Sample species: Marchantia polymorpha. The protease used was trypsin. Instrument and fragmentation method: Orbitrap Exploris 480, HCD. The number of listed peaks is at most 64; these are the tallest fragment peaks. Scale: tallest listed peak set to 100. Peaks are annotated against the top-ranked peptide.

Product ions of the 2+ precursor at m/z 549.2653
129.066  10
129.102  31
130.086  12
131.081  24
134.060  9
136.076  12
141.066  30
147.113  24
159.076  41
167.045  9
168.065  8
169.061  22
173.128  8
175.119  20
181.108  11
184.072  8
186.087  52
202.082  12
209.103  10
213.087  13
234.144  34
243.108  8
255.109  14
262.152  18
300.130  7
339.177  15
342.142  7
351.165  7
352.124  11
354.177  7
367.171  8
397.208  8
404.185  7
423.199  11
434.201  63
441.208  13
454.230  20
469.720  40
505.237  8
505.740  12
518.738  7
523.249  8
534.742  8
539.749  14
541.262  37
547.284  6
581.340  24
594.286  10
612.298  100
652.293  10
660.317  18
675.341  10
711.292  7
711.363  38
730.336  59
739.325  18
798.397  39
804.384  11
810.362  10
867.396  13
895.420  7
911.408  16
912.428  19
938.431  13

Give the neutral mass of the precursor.
1096.516 Da, found by subtracting 1.00728 from the m/z and multiplying the difference by 2.

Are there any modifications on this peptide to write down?
No, nothing to report.

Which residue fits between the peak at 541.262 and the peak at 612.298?
Measured gap 71.036 versus residue mass 71.037: a match to alanine (A).

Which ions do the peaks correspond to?
147.113 [y1+], 234.144 [y2+], 397.208 [y3+], 454.230 [y4+], 541.262 [y5+], 612.298 [y6+], 711.363 [y7+], 798.397 [y8+], 186.087 [b3+], 300.130 [b4+], 129.102 [y1-H2O+], 130.086 [y1-NH3+], 523.249 [y5-H2O+], 594.286 [y6-H2O+], 895.420 [y9-NH3+], 243.108 [GAN internal], 136.076 [Imm-Y]

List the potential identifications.
GGANSVASGYSK - 99%

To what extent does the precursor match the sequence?
The calculated value is m/z 549.2647, and the resulting error is +1.0 ppm.

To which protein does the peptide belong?
Uncharacterized protein (AXG93_3109s1020, A0A176VS93), residues 226 to 237; the same sequence is also encoded elsewhere (other genes: 1).

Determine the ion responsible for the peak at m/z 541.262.
The ion y5+ accounts for m/z 541.262: the last 5 residues (SGYSK), charge 1+.

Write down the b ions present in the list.
b3 and b4.